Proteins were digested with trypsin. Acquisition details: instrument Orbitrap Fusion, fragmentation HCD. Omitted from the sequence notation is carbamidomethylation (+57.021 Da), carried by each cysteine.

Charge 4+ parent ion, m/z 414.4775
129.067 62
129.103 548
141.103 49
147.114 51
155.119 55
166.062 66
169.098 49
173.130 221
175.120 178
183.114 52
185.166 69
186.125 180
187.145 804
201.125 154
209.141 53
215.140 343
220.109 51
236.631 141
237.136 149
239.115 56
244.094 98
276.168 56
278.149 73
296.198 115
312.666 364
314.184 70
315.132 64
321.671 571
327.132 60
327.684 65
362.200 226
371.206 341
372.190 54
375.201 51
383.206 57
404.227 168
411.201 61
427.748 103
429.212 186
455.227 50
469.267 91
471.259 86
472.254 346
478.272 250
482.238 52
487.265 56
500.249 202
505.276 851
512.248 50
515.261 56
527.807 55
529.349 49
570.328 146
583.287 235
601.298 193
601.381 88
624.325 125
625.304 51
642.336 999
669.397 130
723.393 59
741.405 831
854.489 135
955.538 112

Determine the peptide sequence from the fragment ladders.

The precursor's neutral mass is 1653.881 Da, given m/z 414.4775 and charge 4+.

The y-ion series, read from the C-terminus, with a start of 19.018 (water plus a proton):
y1 175.120: +156.102 = R
y2 276.168: +101.048 = T
y3 404.227: +128.059 = Q
y4 505.276: +101.049 = T
y5 642.336: +137.060 = H
y6 741.405: +99.069 = V
y7 854.489: +113.084 = L/I
y8 955.538: +101.049 = T
Taking the last y ion from MH+ leaves 699.35 = a gap, not read here

b-ion ladder, read starting at the N-terminus, from a single proton (1.007):
b2 186.125: +185.118 = a mass that would fit G + K
b ion 314.184: +128.059 = a mass that would fit Q, or A + G
b ion 429.212: +115.028 = D
b ion 500.249: +71.037 = A
b ion 601.298: +101.049 = T

Given the precursor mass, the b ion at 601.298 and the y ion at 955.538 break bonds that are 99.06 apart: V

Together the steps give [185.118 Da][128.059 Da]DATVTLVHTQTR, with each open stretch written as its mass. L stands for leucine or isoleucine, which have the same mass.

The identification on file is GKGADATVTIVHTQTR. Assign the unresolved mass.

Gap 185.118 -> GK (185.116)
Gap 128.059 -> GA (128.059)
Peptide mass: 1653.880 Da (calculated).

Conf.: 0.99
Peak annotations: 175.120 y1, 276.168 y2, 404.227 y3, 505.276 y4, 642.336 y5, 321.671 y5++, 741.405 y6, 371.206 y6++, 854.489 y7, 427.748 y7++, 955.538 y8, 478.272 y8++, 527.807 y9++, 186.125 b2, 314.184 b4, 429.212 b5, 500.249 b6, 601.298 b7, 487.265 y4-H2O, 624.325 y5-H2O, 625.304 y5-NH3, 312.666 y5-H2O++, 723.393 y6-H2O, 362.200 y6-H2O++, 469.267 y8-H2O++, 169.098 b2-NH3, 411.201 b5-H2O, 482.238 b6-H2O, 583.287 b7-H2O, 472.254 a6, 129.067 int(GA), 173.130 int(TV-CO), 183.114 int(TV-H2O), 187.145 int(TI-CO), 201.125 int(TV), 209.141 int(VH-CO), 215.140 int(TI), 237.136 int(VH), 239.115 int(HT), 244.094 int(GAD), 315.132 int(GADA), 372.190 int(KGAD)